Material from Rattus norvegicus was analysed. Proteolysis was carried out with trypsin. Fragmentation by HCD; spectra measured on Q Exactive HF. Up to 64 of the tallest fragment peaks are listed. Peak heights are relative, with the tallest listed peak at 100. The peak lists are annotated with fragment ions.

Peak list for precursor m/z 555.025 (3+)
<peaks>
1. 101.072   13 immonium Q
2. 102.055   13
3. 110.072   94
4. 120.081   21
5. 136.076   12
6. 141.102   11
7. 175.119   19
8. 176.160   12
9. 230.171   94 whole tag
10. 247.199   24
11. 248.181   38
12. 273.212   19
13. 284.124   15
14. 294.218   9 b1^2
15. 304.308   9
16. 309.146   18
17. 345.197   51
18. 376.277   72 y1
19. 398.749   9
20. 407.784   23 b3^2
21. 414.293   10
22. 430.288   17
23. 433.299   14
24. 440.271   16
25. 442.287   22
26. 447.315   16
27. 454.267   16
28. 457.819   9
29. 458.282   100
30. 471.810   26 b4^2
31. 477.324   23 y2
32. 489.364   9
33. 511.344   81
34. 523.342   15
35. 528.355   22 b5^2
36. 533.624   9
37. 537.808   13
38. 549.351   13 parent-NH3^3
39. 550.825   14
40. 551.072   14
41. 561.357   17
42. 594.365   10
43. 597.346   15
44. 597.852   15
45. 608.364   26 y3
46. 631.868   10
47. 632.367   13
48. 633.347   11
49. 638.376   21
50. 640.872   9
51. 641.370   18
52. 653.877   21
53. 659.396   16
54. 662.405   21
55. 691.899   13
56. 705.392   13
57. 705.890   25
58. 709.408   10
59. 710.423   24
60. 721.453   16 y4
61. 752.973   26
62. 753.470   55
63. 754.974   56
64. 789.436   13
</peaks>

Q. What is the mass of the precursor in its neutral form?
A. Using (m/z − 1.00728) × 3, the mass is 1662.053 Da.

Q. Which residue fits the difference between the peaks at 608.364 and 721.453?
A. The two peaks differ by 113.089; this matches leucine or isoleucine (L/I), residue mass 113.084.

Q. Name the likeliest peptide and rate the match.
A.
  [TMT6plex]-K[TMT6plex]VQQLMTK[TMT6plex] | very high

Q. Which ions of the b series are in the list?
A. b1, b3, b4 and b5.

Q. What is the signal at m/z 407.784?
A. m/z 407.784 is assigned as b3^2, that is, the first 3 residues (KVQ), charge 2+.

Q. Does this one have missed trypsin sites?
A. Yes, 1: after K1.

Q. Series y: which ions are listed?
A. y1, y2, y3 and y4.